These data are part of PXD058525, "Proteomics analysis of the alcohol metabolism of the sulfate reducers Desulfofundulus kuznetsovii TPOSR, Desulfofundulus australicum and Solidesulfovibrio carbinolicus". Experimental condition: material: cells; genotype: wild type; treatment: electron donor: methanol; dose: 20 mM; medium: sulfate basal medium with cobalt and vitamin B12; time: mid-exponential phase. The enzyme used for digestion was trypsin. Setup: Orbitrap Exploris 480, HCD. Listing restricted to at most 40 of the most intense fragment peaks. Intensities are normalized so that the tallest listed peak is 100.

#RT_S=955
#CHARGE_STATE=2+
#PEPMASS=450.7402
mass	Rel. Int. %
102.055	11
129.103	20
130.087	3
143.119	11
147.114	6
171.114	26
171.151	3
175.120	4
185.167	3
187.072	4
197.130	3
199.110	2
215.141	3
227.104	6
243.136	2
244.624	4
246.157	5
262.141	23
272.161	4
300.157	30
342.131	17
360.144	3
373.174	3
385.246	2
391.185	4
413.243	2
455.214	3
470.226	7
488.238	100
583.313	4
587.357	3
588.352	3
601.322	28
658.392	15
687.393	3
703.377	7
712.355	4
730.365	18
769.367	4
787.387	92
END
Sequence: LGELPEDK (very strong, 99%)
Chemical formula: C39H65N9O15 | Protein: Pyridine nucleotide-disulfide oxidoreductase (C3Y92_12115, A0A4P6HL50) | Residues whose order the peaks leave open: none
Fragment annotation:
147.114  y1
262.141  y2
391.185  y3
488.238  y4
244.624  y4++
601.322  y5
730.365  y6
787.387  y7
171.114  b2
300.157  b3
413.243  b4
129.103  y1-H2O
130.087  y1-NH3
373.174  y3-H2O
470.226  y4-H2O
583.313  y5-H2O
712.355  y6-H2O
143.119  a2
272.161  a3
385.246  a4
187.072  internal-GE
199.110  internal-PE-CO
215.141  internal-EL-CO
227.104  internal-PE
243.136  internal-EL
342.131  internal-PED
455.214  internal-LPED
102.055  imm(E)